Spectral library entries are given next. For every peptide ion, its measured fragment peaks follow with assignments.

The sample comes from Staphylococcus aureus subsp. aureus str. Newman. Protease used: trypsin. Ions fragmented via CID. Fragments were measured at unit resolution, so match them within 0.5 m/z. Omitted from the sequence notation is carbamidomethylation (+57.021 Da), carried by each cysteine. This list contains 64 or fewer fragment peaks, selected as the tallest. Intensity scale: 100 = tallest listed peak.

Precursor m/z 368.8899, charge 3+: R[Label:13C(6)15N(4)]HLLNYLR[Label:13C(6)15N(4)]
136.08 2 immonium Y
149.08 3
152.48 3
185.10 3 y1
195.19 3
199.16 3
200.09 3
209.05 14 b3²⁺
227.19 1
228.18 2
235.06 2
250.19 2
251.64 45
265.64 31 b4²⁺
271.27 2
279.69 3
286.30 2
288.22 4 y4²⁺
298.17 13 y2
303.23 3
304.15 29 b2
308.67 4
322.73 29 b5²⁺
336.27 2
344.69 7 y5²⁺
345.29 2
348.67 2
350.32 2
353.74 3
357.36 4
359.55 2
360.17 2
362.99 19 p-H2O³⁺
389.31 1
390.33 6
392.71 5
399.31 2
401.31 3 y6²⁺
404.30 6 b6²⁺
406.95 2
416.39 6
417.28 70 b3
418.25 5 b3 M+1
422.78 3
438.63 3
460.45 3
461.33 27 y3
462.28 3 y3 M+1
471.44 1
474.32 3
495.60 2
530.37 9 b4
531.37 2 b4 M+1
558.29 8
559.36 1
574.41 6
575.35 100 y4
576.35 14 y4 M+1
586.29 2
644.50 6 b5
671.47 5
688.47 9 y5
689.44 2 y5 M+1
699.45 8
Certainty: firm, 99%

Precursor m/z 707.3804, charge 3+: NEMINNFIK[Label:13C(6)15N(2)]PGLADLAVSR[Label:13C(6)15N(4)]
243.99 7 b2
375.13 12 b3
442.35 9 y4
478.98 47
504.71 23 y10²⁺
533.08 11
559.66 6
564.29 7
568.54 35
572.01 6
572.99 46 y11²⁺
573.94 6
582.59 28
611.65 6
626.70 6 y17³⁺
629.53 19 y12²⁺
634.80 18
640.82 14
642.10 6
669.29 9
670.50 13 y6
679.46 6
681.86 9
689.48 23
690.37 17
692.88 6
695.79 18
696.53 12
698.47 16
741.44 10 y7
750.57 9
760.19 13 y14²⁺
782.19 27
783.12 7
786.80 6
808.38 9
817.11 93 y15²⁺
839.75 38 b15²⁺
840.58 9
860.60 8
866.88 6
873.67 60 y16²⁺
874.76 6
875.72 8 b16²⁺
890.42 6
896.52 35
916.98 16
928.96 17
929.93 8
939.23 100 y17²⁺
940.19 7
956.62 49
957.63 30
958.49 8
959.72 20 b18-H2O²⁺
960.64 32
976.60 12 b8
977.55 6 b8 M+1
1003.96 14 y18²⁺
1008.80 42 y10
1009.71 8 y10 M+1
1163.73 14
1164.76 13
1165.66 6
Certainty: firm, 99%